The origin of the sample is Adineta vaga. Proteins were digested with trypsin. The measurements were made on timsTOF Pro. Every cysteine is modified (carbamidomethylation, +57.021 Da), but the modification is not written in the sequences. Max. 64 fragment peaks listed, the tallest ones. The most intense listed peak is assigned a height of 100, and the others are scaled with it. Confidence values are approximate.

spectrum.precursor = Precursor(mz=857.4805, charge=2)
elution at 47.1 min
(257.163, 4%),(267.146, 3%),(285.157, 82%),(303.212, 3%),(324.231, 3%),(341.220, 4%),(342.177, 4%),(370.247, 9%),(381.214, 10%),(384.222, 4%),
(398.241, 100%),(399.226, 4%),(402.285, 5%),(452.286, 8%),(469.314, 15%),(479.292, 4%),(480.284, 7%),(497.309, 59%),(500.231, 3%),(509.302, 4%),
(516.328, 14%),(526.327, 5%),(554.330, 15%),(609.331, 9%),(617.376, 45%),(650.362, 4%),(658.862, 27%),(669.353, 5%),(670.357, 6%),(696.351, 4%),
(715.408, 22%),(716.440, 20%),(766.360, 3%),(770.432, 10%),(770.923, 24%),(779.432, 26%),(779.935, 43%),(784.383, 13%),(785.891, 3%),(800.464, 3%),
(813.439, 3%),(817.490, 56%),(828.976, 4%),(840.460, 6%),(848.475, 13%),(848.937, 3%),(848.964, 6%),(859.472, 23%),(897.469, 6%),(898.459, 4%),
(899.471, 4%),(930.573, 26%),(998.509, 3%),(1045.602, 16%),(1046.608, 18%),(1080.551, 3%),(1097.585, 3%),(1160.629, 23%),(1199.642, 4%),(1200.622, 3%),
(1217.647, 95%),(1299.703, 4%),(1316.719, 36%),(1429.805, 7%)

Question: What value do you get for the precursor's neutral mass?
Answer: Taking the proton mass 1.00728 off the m/z and then multiplying by 2 gives 1712.946 Da.

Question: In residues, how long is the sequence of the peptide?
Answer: The peptide is 16 residues long.

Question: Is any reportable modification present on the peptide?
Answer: No, nothing to report.

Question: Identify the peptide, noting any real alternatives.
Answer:
1. GVQLVGDDLTVTNVKR (99%)

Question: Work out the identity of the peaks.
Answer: 303.212 y(2)+; 402.285 y(3)+; 516.328 y(4)+; 617.376 y(5)+; 716.440 y(6)+; 817.490 y(7)+; 930.573 y(8)+; 1045.602 y(9)+; 1160.629 y(10)+; 1217.647 y(11)+; 609.331 y(11)++; 1316.719 y(12)+; 658.862 y(12)++; 1429.805 y(13)+; 715.408 y(13)++; 779.432 y(14)++; 828.976 y(15)++; 285.157 b(3)+; 398.241 b(4)+; 497.309 b(5)+; 554.330 b(6)+; 669.353 b(7)+; 784.383 b(8)+; 897.469 b(9)+; 998.509 b(10)+; 1097.585 b(11)+; 770.432 b(15)++; 800.464 y(7)-NH3+; 1199.642 y(11)-H2O+; 1200.622 y(11)-NH3+; 1299.703 y(12)-NH3+; 770.923 y(14)-NH3++; 267.146 b(3)-H2O+; 381.214 b(4)-NH3+; 479.292 b(5)-H2O+; 480.284 b(5)-NH3+; 1080.551 b(11)-NH3+; 257.163 a(3)+; 370.247 a(4)+; 469.314 a(5)+; 848.475 precursor-H2O++; 848.964 precursor-NH3++; 341.220 internal VQL; 779.935 y(14)++ isotope; 1046.608 y(9)+ isotope

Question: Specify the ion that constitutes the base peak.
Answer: The peak at m/z 398.241 belongs to b(4)+, i.e. the first 4 residues (GVQL), charge 1+.

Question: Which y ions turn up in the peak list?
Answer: y2, y3, y4, y5, y6, y7, y8, y9, y10, y11, y12, y13, y14 and y15.

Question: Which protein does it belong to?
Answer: Enolase (EDS130_LOCUS12950, A0A814E0L5, Adineta ricciae), residues 237 to 252; the same sequence is also encoded elsewhere (other genes: 2).